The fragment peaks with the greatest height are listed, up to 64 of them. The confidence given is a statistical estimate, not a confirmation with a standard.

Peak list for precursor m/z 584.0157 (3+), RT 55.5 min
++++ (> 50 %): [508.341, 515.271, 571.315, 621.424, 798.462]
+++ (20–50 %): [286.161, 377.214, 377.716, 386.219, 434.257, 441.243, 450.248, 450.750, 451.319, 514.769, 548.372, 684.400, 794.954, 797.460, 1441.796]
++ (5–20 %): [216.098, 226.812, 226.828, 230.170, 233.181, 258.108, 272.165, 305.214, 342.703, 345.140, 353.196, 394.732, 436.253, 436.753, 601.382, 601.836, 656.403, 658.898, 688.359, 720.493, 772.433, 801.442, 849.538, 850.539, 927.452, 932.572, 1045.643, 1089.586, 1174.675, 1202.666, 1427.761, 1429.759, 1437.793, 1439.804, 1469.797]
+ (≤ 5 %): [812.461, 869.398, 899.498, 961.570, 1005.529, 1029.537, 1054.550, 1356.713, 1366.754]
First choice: [+304.2071]-EDRLPSSLPK[+304.2071] - 90%
Calculated monoisotopic mass: 1749.0282 Da | Matched intensity: 16% | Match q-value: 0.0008 | Taxon: Bdellovibrio bacteriovorus | Observed mass: 1749.025 Da
Matched peaks: 305.214 = tag ion, 353.196 = b3++, 434.257 = b1, 451.319 = y1, 548.372 = y2, 601.382 = y8++, 601.836 = b8++, 658.898 = y9++, 688.359 = b3-NH3, 801.442 = b4-NH3, 932.572 = y6, 1089.586 = b7, 1174.675 = a8, 1202.666 = b8
Likely interfering peptide: [+304.2071]-EHLSQEVLGK[+304.2071] (3+), giving 508.341 = y2, 571.315 = b2, 621.424 = y3, 684.400 = b3, 720.493 = y4, 849.538 = y5

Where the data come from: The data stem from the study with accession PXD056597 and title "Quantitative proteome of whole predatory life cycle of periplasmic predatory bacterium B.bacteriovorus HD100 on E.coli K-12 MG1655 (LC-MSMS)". Source organism: Bdellovibrio bacteriovorus HD100. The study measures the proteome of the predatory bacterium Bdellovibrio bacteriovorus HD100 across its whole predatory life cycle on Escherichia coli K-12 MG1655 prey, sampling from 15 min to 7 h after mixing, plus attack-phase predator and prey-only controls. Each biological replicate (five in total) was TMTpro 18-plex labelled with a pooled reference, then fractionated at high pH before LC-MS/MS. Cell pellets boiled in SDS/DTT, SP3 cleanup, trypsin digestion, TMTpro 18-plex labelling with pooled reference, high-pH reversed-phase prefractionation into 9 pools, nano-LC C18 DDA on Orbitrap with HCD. Proteolytic enzyme: trypsin. Data acquired on Orbitrap Fusion Lumos.